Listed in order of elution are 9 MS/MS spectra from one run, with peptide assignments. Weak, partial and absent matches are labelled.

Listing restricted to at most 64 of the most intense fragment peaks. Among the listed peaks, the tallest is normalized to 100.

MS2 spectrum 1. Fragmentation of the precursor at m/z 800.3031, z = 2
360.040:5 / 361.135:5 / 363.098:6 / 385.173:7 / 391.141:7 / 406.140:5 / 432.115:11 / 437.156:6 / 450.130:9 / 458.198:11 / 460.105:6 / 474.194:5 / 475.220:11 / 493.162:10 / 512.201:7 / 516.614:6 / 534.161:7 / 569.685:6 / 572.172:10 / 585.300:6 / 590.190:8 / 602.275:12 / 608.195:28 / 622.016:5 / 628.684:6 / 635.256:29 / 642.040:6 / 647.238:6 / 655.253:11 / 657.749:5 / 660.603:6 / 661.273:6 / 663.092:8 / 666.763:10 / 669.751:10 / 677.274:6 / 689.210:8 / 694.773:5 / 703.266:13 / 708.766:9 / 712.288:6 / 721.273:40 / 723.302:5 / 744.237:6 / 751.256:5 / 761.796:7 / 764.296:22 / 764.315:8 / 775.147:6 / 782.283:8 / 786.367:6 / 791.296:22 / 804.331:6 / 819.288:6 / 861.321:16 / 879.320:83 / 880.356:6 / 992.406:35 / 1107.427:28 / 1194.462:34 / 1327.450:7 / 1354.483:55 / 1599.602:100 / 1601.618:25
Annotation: b4 = 406.140; int. SC[Carbamidomethyl]SD = 450.130; y4-NH3 = 458.198; y4 = 475.220; b5 = 493.162; b6-H2O = 590.190; b6 = 608.195; y5 = 635.256; b7-H2O = 703.266; b7 = 721.273; y6 = 764.296; precursor-H2O++ = 791.296; y7-H2O = 861.321; y7 = 879.320; y8 = 992.406; y9 = 1107.427; y10 = 1194.462; y11 = 1354.483
Proposed peptides:
1. GTSC[Carbamidomethyl]SDIDEC[Carbamidomethyl]QDGR (high, 99%)
PTMs: carbamidomethylation on C4 and carbamidomethylation on C10 | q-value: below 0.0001

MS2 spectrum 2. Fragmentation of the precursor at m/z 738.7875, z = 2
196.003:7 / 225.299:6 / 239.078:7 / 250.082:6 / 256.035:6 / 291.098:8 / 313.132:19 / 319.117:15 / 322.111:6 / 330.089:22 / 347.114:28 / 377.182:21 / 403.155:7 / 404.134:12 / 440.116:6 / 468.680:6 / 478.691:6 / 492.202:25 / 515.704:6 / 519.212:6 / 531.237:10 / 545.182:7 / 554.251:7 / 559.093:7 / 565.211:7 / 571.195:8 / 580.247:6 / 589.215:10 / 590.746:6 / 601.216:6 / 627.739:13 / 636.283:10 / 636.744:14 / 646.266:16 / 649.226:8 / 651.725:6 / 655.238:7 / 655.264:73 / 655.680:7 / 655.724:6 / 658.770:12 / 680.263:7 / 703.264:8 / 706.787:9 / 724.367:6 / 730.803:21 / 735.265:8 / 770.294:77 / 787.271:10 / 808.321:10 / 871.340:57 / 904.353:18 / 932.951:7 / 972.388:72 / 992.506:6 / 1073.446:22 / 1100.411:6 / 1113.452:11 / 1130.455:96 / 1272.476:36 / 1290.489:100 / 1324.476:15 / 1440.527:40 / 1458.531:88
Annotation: a2 = 319.117; b2 = 347.114; y3 = 377.182; b3 = 404.134; y4 = 492.202; y11-H2O++ = 636.744; y5 = 655.264; y6 = 770.294; y7 = 871.340; y8 = 972.388; y9 = 1073.446; b9 = 1100.411; y10-NH3 = 1113.452; y10 = 1130.455; y11-H2O = 1272.476; y11 = 1290.489
Proposed peptides:
1. WC[Carbamidomethyl]GTTTDYDSDR (high, 99%)
PTMs: carbamidomethylation on C2 | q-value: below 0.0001

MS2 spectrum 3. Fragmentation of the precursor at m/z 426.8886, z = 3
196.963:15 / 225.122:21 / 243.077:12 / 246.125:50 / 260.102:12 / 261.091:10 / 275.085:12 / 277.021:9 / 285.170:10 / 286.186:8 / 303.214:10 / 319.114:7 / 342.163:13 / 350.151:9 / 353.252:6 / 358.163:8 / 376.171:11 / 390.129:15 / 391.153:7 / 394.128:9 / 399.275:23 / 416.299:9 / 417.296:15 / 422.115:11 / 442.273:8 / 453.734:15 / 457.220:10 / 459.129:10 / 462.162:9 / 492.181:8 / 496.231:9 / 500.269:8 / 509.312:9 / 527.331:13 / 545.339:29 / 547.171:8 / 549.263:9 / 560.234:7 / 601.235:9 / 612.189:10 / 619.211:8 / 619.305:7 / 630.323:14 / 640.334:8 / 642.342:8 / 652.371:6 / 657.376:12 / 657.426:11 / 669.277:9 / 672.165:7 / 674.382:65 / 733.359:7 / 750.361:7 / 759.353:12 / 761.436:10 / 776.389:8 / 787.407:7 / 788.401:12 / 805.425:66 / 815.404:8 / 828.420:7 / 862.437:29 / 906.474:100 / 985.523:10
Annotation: b2 = 260.102; int. ME = 261.091; y2-NH3 = 286.186; y2 = 303.214; y3-NH3 = 399.275; y3 = 416.299; y7++ = 453.734; int. EEIK = 500.269; y4-H2O = 527.331; y4 = 545.339; y5 = 674.382; y6-H2O = 787.407; y6-NH3 = 788.401; y6 = 805.425; y7 = 906.474
Proposed peptides:
1. VC[Carbamidomethyl]LTMEEIKR (high, 99%)
PTMs: carbamidomethylation on C2 | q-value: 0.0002

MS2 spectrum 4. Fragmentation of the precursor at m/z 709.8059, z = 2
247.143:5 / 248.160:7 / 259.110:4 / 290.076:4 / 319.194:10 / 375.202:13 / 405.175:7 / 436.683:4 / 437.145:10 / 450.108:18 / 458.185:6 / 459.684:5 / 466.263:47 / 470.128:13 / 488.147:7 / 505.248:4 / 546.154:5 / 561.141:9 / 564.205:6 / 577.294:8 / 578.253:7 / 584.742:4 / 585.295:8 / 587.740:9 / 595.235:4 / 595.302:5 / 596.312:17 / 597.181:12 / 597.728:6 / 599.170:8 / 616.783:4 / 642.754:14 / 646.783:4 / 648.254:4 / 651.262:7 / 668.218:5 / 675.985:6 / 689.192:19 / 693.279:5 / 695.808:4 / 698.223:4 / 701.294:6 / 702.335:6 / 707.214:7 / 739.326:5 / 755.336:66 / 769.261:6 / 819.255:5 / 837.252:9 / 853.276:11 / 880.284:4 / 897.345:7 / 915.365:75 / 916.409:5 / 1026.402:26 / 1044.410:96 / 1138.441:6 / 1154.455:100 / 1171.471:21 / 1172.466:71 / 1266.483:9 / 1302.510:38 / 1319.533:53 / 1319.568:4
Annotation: b2 = 247.143; y2 = 248.160; y3 = 319.194; b3 = 375.202; int. FQE = 405.175; int. C[Carbamidomethyl]EF = 437.145; int. EC[Carbamidomethyl]C[Carbamidomethyl] = 450.108; y7++ = 458.185; y4 = 466.263; y5-H2O = 577.294; y5 = 595.302; int. C[Carbamidomethyl]C[Carbamidomethyl]EF = 597.181; y10-H2O++ = 651.262; precursor-NH3++ = 701.294; y6 = 755.336; y7-H2O = 897.345; y7 = 915.365; y8-H2O = 1026.402; y8 = 1044.410; y9-H2O = 1154.455; y9 = 1172.466; y10-NH3 = 1302.510; y10 = 1319.533
Proposed peptides:
1. VFQEC[Carbamidomethyl]C[Carbamidomethyl]EFATK (high, 99%)
PTMs: carbamidomethylation on C5 and carbamidomethylation on C6 | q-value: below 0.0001

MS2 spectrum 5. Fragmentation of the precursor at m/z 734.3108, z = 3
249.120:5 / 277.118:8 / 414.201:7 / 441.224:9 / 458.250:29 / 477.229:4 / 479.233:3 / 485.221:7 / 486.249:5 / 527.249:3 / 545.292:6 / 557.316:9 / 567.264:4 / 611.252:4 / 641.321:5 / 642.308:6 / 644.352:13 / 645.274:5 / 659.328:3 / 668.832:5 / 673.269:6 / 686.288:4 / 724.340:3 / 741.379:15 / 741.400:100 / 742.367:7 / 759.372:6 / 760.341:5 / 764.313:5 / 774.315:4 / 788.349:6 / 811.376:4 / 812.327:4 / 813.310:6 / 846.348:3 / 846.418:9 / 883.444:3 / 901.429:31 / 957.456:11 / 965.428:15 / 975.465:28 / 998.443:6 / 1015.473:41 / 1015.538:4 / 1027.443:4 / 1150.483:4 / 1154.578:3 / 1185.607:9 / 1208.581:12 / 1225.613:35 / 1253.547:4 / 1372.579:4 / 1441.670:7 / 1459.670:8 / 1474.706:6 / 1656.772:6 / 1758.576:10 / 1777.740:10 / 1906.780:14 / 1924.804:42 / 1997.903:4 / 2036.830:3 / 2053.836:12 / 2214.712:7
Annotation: a2 = 249.120; b2 = 277.118; y5 = 477.229; y13-H2O++ = 686.288; y14++ = 788.349; b6 = 812.327; y9 = 965.428; y13-NH3 = 1372.579; y16 = 1777.740; y17-H2O = 1906.780; y17 = 1924.804; y18 = 2053.836
Proposed peptides:
1. FEFSDWHTGEPNNYGGSEK (fairly high, 90%)
PTMs: none | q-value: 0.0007

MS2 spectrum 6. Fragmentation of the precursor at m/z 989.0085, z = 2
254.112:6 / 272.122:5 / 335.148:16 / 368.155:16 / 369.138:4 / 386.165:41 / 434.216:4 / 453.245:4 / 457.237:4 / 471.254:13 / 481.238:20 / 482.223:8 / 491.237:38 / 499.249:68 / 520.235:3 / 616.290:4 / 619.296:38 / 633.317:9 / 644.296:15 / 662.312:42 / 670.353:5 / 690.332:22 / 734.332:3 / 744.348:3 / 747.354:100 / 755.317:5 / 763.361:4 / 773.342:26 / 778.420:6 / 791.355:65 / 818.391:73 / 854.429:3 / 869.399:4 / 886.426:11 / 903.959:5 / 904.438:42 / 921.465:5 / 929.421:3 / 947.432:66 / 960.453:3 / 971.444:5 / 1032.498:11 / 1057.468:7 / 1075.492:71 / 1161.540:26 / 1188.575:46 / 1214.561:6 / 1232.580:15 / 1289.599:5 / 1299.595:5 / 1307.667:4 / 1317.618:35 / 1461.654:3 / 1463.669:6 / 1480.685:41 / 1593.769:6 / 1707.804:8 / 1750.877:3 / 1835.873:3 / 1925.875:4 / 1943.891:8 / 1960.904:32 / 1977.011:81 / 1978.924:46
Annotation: b8 = 670.353; y8 = 778.420; y20++ = 903.959; y14 = 1307.667; precursor = 1977.011
Proposed peptides:
1. GIGQGSGIGQGSSIGYGIGGVR (low, 60%)

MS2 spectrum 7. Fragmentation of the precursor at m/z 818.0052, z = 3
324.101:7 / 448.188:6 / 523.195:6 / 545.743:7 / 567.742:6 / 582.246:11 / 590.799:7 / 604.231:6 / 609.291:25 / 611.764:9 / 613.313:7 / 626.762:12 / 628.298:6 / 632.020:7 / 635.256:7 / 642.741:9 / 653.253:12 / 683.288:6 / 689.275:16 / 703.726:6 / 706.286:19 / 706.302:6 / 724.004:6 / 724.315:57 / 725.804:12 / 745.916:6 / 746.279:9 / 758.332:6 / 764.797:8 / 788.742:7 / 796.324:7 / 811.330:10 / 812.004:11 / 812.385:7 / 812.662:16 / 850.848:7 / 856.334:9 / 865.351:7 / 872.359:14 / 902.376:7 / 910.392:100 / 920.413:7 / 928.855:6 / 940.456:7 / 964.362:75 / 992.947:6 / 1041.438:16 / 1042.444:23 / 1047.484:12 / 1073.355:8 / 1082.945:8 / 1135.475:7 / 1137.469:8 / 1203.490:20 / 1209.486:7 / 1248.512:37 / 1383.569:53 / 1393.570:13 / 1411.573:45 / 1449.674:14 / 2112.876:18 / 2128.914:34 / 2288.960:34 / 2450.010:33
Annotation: b2 = 324.101; b9++ = 567.742; y5 = 609.291; b5 = 689.275; b11++ = 706.286; y6-H2O = 706.302; y6 = 724.315; precursor-H2O+++ = 812.004; b13-NH3++ = 856.334; y7 = 910.392; b7 = 964.362; y8 = 1041.438; b10 = 1248.512; b11-H2O = 1393.570; b11 = 1411.573; y17 = 2128.914; y18 = 2288.960
Proposed peptides:
1. YC[Carbamidomethyl]EVHQM[Oxidation]IGNYMWDTETMK (high, 99%)
PTMs: carbamidomethylation on C2 and oxidation on M7 | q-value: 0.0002

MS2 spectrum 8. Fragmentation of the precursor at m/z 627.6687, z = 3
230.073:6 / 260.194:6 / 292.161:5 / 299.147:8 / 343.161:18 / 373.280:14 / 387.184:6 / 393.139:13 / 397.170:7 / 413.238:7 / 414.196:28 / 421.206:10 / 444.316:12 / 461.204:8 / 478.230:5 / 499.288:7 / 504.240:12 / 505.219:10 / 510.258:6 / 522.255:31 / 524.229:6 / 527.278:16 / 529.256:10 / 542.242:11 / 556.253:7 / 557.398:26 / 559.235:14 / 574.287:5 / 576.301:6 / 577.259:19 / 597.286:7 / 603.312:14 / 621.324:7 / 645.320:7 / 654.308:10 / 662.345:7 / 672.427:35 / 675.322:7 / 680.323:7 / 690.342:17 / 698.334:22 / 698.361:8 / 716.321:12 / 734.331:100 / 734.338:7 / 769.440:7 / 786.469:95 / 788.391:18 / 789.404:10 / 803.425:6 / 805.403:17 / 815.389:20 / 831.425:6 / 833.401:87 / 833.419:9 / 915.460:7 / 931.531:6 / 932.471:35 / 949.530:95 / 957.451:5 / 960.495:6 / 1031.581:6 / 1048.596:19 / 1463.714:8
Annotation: y2 = 260.194; b2 = 292.161; int. NDI = 343.161; y3 = 373.280; int. YND = 393.139; int. DIAL = 413.238; int. NDIA = 414.196; b3 = 421.206; y4 = 444.316; b4-H2O = 504.240; b4 = 522.255; y5 = 557.398; int. PDVVY = 574.287; y6 = 672.427; b6-H2O = 716.321; b6 = 734.338; y7-NH3 = 769.440; y7 = 786.469; a7 = 805.403; b7-H2O = 815.389; b7 = 833.401; y8-H2O = 931.531; b8 = 932.471; y8 = 949.530; y9-NH3 = 1031.581; y9 = 1048.596
Proposed peptides:
1. YKETPDVVYNDIALLK (high, 99%)
PTMs: none | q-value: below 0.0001

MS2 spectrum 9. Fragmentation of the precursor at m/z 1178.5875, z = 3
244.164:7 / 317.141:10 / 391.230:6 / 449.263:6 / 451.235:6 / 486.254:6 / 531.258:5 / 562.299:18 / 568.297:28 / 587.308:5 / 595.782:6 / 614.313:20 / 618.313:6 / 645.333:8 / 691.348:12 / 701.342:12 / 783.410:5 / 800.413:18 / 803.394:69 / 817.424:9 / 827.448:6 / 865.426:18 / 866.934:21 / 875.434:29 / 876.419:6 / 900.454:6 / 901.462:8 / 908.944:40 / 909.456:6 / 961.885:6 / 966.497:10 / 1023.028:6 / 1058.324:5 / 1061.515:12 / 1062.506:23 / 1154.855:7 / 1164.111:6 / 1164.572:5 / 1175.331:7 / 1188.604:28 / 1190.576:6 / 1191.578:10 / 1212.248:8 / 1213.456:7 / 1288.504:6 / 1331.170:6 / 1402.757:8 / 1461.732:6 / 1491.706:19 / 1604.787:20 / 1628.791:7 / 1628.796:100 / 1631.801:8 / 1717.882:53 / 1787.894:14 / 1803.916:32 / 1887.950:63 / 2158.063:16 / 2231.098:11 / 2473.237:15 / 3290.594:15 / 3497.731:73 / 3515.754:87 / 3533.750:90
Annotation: y2 = 244.164; b3 = 317.141; y3 = 391.230; y9++ = 531.258; y5 = 562.299; int. PDLLE = 568.297; y10++ = 595.782; b6 = 614.313; b7 = 701.342; b8 = 800.413; y15++ = 865.426; y8 = 875.434; b9 = 901.462; y16++ = 908.944; y9 = 1061.515; y21-H2O++ = 1164.572; b12 = 1188.604; b15 = 1491.706; b16 = 1604.787; y14 = 1628.796; b17 = 1717.882; b18-NH3 = 1787.894; b19-H2O = 1887.950; y19 = 2158.063; b22 = 2231.098; b24 = 2473.237; b31 = 3290.594; precursor = 3533.750
Proposed peptides:
1. TQSPSLSVTSTVTSDLLSTPDLLEWANQNGFPK (high, 99%)
PTMs: none | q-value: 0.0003

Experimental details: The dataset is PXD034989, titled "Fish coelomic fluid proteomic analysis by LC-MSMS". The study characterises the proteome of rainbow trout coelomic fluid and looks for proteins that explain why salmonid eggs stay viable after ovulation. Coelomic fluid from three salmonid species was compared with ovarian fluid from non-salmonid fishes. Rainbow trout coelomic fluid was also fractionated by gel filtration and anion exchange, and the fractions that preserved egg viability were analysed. The proteins underwent trypsin digestion. Mass spectrometer used: timsTOF Pro.